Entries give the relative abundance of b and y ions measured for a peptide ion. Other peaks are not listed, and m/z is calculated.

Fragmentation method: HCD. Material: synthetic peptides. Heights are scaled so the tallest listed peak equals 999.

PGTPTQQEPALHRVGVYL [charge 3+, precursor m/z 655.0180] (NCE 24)
{132.102, 121} y1
{155.081, 296} b2
{256.129, 503} b3
{295.165, 196} y2
{422.245, 88} y7^2
{451.255, 15} y4
{454.230, 40} b5
{478.787, 62} y8^2
{550.324, 26} y5
{562.832, 456} y10^2
{582.288, 74} b6
{627.354, 470} y11^2
{629.315, 54} b12^2
{691.383, 44} y12^2
{706.425, 79} y6
{707.365, 138} b13^2
{710.347, 79} b7
{755.412, 47} y13^2
{756.900, 46} b14^2
{785.410, 52} b15^2
{805.936, 101} y14^2
{834.944, 213} b16^2
{839.389, 148} b8
{843.484, 221} y7
{854.462, 999} y15^2
{904.986, 146} y16^2
{916.476, 108} b17^2
{933.497, 270} y17^2
{956.568, 76} y8
{1007.479, 75} b10
{1027.605, 38} y9
{1120.563, 18} b11
{1124.657, 248} y10
{1253.700, 35} y11
{1381.759, 22} y12

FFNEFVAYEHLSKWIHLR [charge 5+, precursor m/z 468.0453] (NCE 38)
{175.119, 434} y1
{213.135, 216} y3^2
{269.677, 33} y4^2
{288.203, 313} y2
{295.144, 406} b2
{362.716, 41} y5^2
{397.237, 108} y9^3
{409.187, 408} b3
{425.262, 999} y3
{426.764, 62} y6^2
{440.251, 35} y10^3
{470.280, 134} y7^2
{494.605, 123} y11^3
{518.284, 120} y12^3
{526.822, 111} y8^2
{538.230, 365} b4
{538.346, 649} y4
{595.351, 286} y9^2
{659.873, 122} y10^2
{685.298, 45} b5
{724.425, 607} y5
{741.404, 114} y11^2
{776.923, 140} y12^2
{852.520, 141} y6
{939.552, 622} y7
{1052.636, 268} y8
{1189.695, 40} y9

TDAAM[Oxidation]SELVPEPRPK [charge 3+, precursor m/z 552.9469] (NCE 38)
{147.113, 41} y1
{217.082, 201} b2
{244.166, 156} y2
{249.163, 19} y4^2
{288.119, 72} b3
{359.156, 55} b4
{362.211, 145} y6^2
{400.267, 12} y3
{411.745, 4} y7^2
{497.319, 996} y4
{506.192, 93} b5
{593.224, 26} b6
{626.362, 71} y5
{722.266, 82} b7
{723.415, 999} y6
{778.393, 5} y14^2
{822.483, 72} y7
{835.350, 28} b8
{935.567, 52} y8
{1064.610, 13} y9
{1151.642, 29} y10

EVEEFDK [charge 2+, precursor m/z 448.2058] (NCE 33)
{147.113, 999} y1
{229.118, 134} b2
{262.140, 934} y2
{409.208, 887} y3
{538.251, 641} y4
{667.293, 995} y5

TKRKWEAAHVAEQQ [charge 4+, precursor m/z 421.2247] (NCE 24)
{147.076, 203} y1
{257.677, 15} b4^2
{350.716, 21} b5^2
{370.205, 124} b9^3
{403.228, 167} b10^3
{415.238, 54} b6^2
{426.907, 526} b11^3
{469.921, 825} b12^3
{486.275, 30} b8^2
{512.607, 999} b13^3
{554.804, 818} b9^2
{604.338, 295} b10^2
{639.857, 307} b11^2
{704.378, 487} b12^2
{768.408, 52} b13^2

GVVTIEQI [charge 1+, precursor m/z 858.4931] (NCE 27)
{132.102, 43} y1
{157.097, 95} b2
{256.166, 348} b3
{260.160, 456} y2
{357.213, 999} b4
{389.203, 332} y3
{470.297, 413} b5
{502.287, 119} y4
{599.340, 366} b6
{603.335, 207} y5
{702.403, 72} y6
{727.398, 189} b7

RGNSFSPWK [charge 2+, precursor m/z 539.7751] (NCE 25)
{147.113, 625} y1
{281.640, 14} b5^2
{325.156, 62} b6^2
{328.173, 15} b3
{333.192, 104} y2
{373.683, 81} b7^2
{415.205, 22} b4
{430.245, 557} y3
{466.722, 21} b8^2
{517.277, 100} y4
{562.273, 141} b5
{649.305, 999} b6
{664.345, 9} y5
{746.358, 31} b7
{751.377, 9} y6
{922.442, 32} y8
{932.437, 757} b8

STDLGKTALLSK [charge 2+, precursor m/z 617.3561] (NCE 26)
{147.113, 239} y1
{189.087, 198} b2
{234.145, 687} y2
{304.114, 710} b3
{347.229, 210} y3
{409.261, 36} y8^2
{417.198, 163} b4
{460.313, 87} y4
{465.803, 497} y9^2
{474.219, 87} b5
{500.787, 17} b10^2
{523.316, 675} y10^2
{531.350, 107} y5
{544.303, 34} b11^2
{573.840, 210} y11^2
{602.314, 55} b6
{632.398, 390} y6
{703.362, 66} b7
{760.493, 187} y7
{774.399, 98} b8
{817.514, 999} y8
{887.483, 249} b9
{930.598, 232} y9
{1000.567, 352} b10
{1045.625, 356} y10
{1087.599, 142} b11

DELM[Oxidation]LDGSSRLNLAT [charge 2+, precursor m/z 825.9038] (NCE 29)
{120.066, 90} y1
{191.103, 123} y2
{245.077, 932} b2
{304.187, 27} y3
{358.161, 939} b3
{418.230, 21} y4
{505.196, 825} b4
{560.751, 129} b10^2
{617.293, 53} b11^2
{618.280, 148} b5
{674.314, 237} b12^2
{687.415, 69} y6
{703.869, 26} y13^2
{730.856, 233} b13^2
{733.307, 62} b6
{766.375, 36} b14^2
{774.447, 186} y7
{861.479, 163} y8
{918.500, 725} y9
{1033.527, 999} y10
{1120.494, 106} b10
{1146.611, 847} y11
{1233.578, 106} b11
{1293.647, 205} y12
{1347.621, 230} b12
{1406.731, 24} y13
{1460.705, 58} b13
{1531.742, 18} b14

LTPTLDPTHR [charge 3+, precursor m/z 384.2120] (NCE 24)
{175.119, 213} y1
{215.139, 478} b2
{255.643, 514} y4^2
{312.192, 317} b3
{369.698, 47} y6^2
{413.226, 114} y3
{420.222, 165} y7^2
{468.749, 999} y8^2
{510.278, 856} y4
{519.272, 87} y9^2
{526.324, 94} b5
{625.305, 301} y5
{738.389, 453} y6
{738.403, 453} b7
{839.437, 306} y7
{839.451, 306} b8

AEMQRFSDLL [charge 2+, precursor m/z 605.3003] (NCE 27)
{132.102, 176} y1
{201.087, 258} b2
{245.186, 129} y2
{332.127, 27} b3
{360.213, 8} y3
{382.181, 7} b6^2
{460.186, 9} b4
{483.211, 198} b8^2
{505.260, 38} y8^2
{539.753, 43} b9^2
{616.287, 79} b5
{750.414, 87} y6
{763.356, 63} b6
{850.388, 100} b7
{878.473, 155} y7
{965.415, 999} b8
{1009.514, 334} y8
{1078.499, 356} b9
{1138.556, 13} y9

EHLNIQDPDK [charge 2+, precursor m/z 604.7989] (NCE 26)
{147.113, 204} y1
{262.140, 69} y2
{267.109, 667} b2
{359.193, 875} y3
{380.193, 348} b3
{474.219, 197} y4
{540.278, 340} y9^2
{602.278, 249} y5
{607.320, 100} b5
{715.362, 258} y6
{735.378, 91} b6
{829.405, 803} y7
{850.405, 339} b7
{942.489, 999} y8